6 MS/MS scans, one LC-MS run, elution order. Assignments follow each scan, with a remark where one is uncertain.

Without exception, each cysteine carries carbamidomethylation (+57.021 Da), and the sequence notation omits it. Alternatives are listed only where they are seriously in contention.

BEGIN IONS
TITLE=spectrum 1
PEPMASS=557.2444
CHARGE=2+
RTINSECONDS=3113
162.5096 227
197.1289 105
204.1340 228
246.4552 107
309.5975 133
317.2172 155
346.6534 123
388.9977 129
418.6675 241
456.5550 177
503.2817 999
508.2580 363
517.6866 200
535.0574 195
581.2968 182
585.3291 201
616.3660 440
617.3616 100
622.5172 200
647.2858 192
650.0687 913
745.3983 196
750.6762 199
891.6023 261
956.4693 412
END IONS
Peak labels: 204.1340 -> y2, 317.2172 -> y3, 503.2817 -> y5, 616.3660 -> y6, 508.2580 -> parent-H3PO4 2+
Best hit: SS(ph)DQLGELGK
P(correct): 60%
Could also be: S(ph)SDQLGELGK - 25%; other - 15%
The fragments leave the site open.

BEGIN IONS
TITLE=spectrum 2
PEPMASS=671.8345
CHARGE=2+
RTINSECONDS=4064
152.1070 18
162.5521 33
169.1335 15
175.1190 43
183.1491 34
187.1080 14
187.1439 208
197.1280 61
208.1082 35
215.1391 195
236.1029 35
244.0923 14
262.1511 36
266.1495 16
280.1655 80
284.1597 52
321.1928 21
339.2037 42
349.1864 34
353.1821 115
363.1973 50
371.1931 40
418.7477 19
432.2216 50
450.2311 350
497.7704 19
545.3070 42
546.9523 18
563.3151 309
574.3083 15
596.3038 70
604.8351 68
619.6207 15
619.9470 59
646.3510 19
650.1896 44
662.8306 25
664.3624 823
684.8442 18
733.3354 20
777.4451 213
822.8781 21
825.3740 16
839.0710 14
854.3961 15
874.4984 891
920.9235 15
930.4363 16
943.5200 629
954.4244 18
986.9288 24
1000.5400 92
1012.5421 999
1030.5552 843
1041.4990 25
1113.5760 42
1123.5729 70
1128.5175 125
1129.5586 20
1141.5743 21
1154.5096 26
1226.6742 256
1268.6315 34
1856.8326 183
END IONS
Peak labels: 175.1190 -> y1, 262.1511 -> y2, 363.1973 -> y3, 450.2311 -> y4, 563.3151 -> y5, 664.3624 -> y6, 777.4451 -> y7, 874.4984 -> y8, 1041.4990 -> y9, 215.1391 -> b2, 432.2216 -> y4-H2O, 545.3070 -> y5-H2O, 646.3510 -> y6-H2O, 943.5200 -> y9-H3PO4, 1030.5552 -> y10-H3PO4, 197.1280 -> b2-H2O, 284.1597 -> b3-H2O, 371.1931 -> b4-H3PO4, 187.1439 -> a2, 662.8306 -> parent-H2O 2+
Best hit: LTSS(ph)PITLSTSR
P(correct): 99%
Mass error: +0.2 ppm

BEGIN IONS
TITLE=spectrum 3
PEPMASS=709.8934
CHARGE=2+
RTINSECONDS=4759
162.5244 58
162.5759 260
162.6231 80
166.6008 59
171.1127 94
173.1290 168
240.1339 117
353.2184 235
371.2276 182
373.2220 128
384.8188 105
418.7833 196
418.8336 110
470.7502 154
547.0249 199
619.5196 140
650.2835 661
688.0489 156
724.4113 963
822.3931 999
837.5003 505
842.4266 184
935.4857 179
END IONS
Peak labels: 373.2220 -> y3, 822.3931 -> y7, 935.4857 -> y8, 171.1127 -> b2, 371.2276 -> b4, 724.4113 -> y7-H3PO4, 837.5003 -> y8-H3PO4, 240.1339 -> b3-H2O, 353.2184 -> b4-H2O
Best hit: GISLIIPGKS(ph)PTR
P(correct): 90%
Mass error: +2.0 ppm

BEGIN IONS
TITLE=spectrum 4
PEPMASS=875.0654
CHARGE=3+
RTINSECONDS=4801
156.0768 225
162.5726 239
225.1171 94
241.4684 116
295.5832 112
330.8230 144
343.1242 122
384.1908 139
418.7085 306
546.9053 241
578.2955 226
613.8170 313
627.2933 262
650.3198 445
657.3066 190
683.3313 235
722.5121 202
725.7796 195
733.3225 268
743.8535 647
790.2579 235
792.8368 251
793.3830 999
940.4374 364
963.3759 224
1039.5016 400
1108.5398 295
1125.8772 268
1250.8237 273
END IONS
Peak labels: 156.0768 -> y1, 384.1908 -> y3, 683.3313 -> y6, 940.4374 -> y8, 1039.5016 -> y9, 627.2933 -> b11 2+, 792.8368 -> b14 2+, 793.3830 -> y7-H2O, 578.2955 -> b11-H3PO4 2+, 613.8170 -> b12-H3PO4 2+, 743.8535 -> b14-H3PO4 2+
Best hit: AGS(ph)LHKHELAEAMEVEQEGLVEH
P(correct): 90%
Mass error: -1.6 ppm

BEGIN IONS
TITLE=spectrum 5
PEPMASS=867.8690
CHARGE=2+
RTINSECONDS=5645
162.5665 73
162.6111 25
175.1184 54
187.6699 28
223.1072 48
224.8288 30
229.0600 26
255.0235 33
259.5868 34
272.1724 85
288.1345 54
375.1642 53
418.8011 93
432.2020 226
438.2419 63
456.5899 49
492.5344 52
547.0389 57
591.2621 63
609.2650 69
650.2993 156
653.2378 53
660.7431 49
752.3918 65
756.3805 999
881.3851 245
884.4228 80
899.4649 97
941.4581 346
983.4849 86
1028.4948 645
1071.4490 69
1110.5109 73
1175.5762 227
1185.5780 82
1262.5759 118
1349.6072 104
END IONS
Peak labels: 175.1184 -> y1, 272.1724 -> y2, 432.2020 -> y3, 756.3805 -> y6, 941.4581 -> y8, 1028.4948 -> y9, 1175.5762 -> y10, 1262.5759 -> y11, 1349.6072 -> y12, 288.1345 -> b3-H3PO4, 375.1642 -> b4-H3PO4, 609.2650 -> b6-H3PO4, 881.3851 -> b9-H3PO4
Best hit: AS(ph)FSSFSGQPNICPR
P(correct): 90%
Could also be: ASFS(ph)SFSGQPNICPR - 10%
The fragments leave the site open.
Mass error: +0.1 ppm

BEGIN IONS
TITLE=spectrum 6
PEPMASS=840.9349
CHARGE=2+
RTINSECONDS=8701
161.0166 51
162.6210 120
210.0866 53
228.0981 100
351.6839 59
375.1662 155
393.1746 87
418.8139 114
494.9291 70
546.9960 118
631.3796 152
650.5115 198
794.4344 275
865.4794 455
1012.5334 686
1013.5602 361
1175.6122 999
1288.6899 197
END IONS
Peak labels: 631.3796 -> y6, 794.4344 -> y7, 865.4794 -> y8, 1012.5334 -> y9, 1175.6122 -> y10, 1288.6899 -> y11, 393.1746 -> b4, 228.0981 -> b3-H2O, 375.1662 -> b4-H2O
Best hit: GSTFLYFAYGSNLLK
P(correct): 90%
Mass error: -0.4 ppm

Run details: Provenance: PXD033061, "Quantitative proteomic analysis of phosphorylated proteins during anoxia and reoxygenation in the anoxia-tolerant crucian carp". Taxon: Carassius carassius. The study asks how protein phosphorylation in the brain and liver of the anoxia-tolerant crucian carp changes during anoxia and reoxygenation. Fish were kept 5 days in normoxia, 5 days in anoxia, or 5 days in anoxia followed by 1 day of reoxygenation, and phosphopeptides were quantified label-free. This deposit holds only brain runs. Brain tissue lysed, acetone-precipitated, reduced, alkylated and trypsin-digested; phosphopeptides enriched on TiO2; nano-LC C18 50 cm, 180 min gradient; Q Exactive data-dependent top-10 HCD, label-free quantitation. Conditions of this sample: material: brain; extract: phosphopeptides (TiO2 enrichment). The digesting enzyme was trypsin. Run on Q Exactive.